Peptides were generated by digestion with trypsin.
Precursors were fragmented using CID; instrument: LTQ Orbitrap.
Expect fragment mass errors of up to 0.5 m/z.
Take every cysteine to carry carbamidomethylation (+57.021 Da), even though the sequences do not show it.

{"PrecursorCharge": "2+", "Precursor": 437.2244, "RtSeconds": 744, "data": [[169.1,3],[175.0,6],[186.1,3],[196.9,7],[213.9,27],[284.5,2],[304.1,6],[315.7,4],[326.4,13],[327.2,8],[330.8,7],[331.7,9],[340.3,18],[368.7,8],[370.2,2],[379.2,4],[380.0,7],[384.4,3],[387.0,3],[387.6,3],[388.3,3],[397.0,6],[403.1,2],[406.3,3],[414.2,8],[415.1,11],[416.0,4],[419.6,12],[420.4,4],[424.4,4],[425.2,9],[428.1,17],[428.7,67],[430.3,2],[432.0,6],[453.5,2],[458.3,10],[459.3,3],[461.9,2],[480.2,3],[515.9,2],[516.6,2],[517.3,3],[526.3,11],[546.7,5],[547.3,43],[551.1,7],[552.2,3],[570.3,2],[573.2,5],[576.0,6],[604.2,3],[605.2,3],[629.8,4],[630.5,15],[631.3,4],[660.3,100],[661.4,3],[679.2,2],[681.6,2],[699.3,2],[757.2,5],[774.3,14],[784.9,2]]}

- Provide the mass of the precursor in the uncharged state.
  It is 872.434 Da, since (m/z − 1.00728) × 2 gives that value.

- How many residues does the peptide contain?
  Peptide length = 7 residues.

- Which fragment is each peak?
  186.1 → a2
304.1 → y2
327.2 → b3
414.2 → y3-H2O or a4
425.2 → b4-NH3
428.1 → precursor-H2O²⁺
547.3 → y4
570.3 → b5
660.3 → y5
661.4 → y5+i
699.3 → b6
774.3 → y6

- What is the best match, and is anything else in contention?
  * VNLDQER, 99%

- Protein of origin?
  Ferredoxin (Amuc_1611, B2ULY7), residues 161 to 167.